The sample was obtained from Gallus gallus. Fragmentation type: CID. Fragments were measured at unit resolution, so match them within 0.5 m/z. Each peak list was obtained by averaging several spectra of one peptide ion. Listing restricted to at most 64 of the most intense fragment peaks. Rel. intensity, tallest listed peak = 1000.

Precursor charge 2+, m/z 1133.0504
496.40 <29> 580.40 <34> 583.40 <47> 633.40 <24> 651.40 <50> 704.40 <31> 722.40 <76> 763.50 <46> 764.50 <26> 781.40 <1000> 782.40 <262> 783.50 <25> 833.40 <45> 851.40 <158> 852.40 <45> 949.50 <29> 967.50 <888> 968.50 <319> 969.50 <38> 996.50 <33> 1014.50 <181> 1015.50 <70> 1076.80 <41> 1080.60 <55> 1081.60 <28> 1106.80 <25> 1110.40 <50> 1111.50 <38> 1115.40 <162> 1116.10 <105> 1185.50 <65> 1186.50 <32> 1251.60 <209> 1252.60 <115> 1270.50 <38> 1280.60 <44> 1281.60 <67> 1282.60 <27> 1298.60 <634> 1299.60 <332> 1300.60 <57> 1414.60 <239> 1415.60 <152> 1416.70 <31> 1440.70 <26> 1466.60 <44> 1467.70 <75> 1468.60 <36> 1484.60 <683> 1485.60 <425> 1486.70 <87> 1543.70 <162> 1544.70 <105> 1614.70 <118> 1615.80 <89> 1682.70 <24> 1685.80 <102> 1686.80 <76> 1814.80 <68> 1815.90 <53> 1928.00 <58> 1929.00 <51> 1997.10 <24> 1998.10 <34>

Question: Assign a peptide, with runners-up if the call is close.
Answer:
* IHSIEAAEYNGIWPTSSFSR [99%]

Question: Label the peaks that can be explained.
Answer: 496.40 [y4]; 580.40 [b5]; 583.40 [y5]; 633.40 [b6-18]; 651.40 [b6]; 704.40 [b7-18]; 722.40 [b7]; 781.40 [y7]; 782.40 [y7 iso1]; 833.40 [b8-18]; 851.40 [b8]; 852.40 [b8 iso1]; 949.50 [y8-18]; 967.50 [y8]; 968.50 [y8 iso1]; 996.50 [b9-18]; 1014.50 [b9]; 1015.50 [b9 iso1]; 1080.60 [y9]; 1081.60 [y9 iso1]; 1185.50 [b11]; 1186.50 [b11 iso1]; 1251.60 [y11]; 1252.60 [y11 iso1]; 1280.60 [b12-18]; 1281.60 [b12-17]; 1282.60 [b12-17 iso1]; 1298.60 [b12]; 1299.60 [b12 iso1]; 1414.60 [y12]; 1415.60 [y12 iso1]; 1466.60 [b13-18]; 1467.70 [b13-17]; 1468.60 [b13-17 iso1]; 1484.60 [b13]; 1485.60 [b13 iso1]; 1543.70 [y13]; 1544.70 [y13 iso1]; 1614.70 [y14]; 1615.80 [y14 iso1]; 1682.70 [b15]; 1685.80 [y15]; 1686.80 [y15 iso1]; 1814.80 [y16]; 1815.90 [y16 iso1]; 1928.00 [y17]; 1929.00 [y17 iso1]